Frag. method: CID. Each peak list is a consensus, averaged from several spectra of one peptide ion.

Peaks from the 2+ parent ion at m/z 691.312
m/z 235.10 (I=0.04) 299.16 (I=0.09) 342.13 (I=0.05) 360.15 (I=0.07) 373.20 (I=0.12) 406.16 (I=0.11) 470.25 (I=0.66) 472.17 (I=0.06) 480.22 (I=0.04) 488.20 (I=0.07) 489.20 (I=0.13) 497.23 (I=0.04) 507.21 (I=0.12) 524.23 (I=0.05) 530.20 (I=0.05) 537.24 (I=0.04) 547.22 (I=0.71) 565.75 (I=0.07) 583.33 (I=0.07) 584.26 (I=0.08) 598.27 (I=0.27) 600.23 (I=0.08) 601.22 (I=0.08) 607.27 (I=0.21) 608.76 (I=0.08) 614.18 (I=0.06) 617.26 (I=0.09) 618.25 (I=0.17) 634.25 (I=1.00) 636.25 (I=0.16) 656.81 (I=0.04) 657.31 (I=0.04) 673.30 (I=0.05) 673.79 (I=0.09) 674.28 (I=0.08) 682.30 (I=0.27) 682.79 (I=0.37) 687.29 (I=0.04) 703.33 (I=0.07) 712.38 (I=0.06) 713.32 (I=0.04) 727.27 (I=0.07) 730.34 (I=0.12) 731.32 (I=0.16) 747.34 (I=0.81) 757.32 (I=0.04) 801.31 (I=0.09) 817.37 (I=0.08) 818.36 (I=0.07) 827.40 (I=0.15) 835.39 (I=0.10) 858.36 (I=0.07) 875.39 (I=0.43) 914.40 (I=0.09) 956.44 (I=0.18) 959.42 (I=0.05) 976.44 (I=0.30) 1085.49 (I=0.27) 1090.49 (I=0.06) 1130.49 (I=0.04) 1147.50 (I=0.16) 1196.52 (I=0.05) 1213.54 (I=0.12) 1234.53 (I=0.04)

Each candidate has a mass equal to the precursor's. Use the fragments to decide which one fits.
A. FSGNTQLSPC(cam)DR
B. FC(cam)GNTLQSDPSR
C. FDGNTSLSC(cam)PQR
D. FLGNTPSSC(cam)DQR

A, namely FSGNTQLSPC(cam)DR.

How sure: near certain
Annotation:
m/z 235.10: b2+
m/z 360.15: internal SGNT
m/z 406.16: b4+
m/z 489.20: b5-H2O+
m/z 507.21: b5+
m/z 530.20: y4-NH3+
m/z 537.24: y9-NH3++
m/z 547.22: y4+
m/z 565.75: y10-NH3++
m/z 608.76: y11-H2O++
m/z 617.26: b6-H2O+
m/z 634.25: y5+
m/z 682.30: parent-H2O++
m/z 682.79: parent-NH3++
m/z 730.34: b7-H2O+
m/z 731.32: b7-NH3+
m/z 747.34: y6+
m/z 817.37: b8-H2O+
m/z 818.36: b8-NH3+
m/z 835.39: b8+
m/z 858.36: y7-NH3+
m/z 875.39: y7+
m/z 959.42: y8-NH3+
m/z 976.44: y8+
m/z 1090.49: y9+
m/z 1130.49: y10-NH3+
m/z 1147.50: y10+
m/z 1234.53: y11+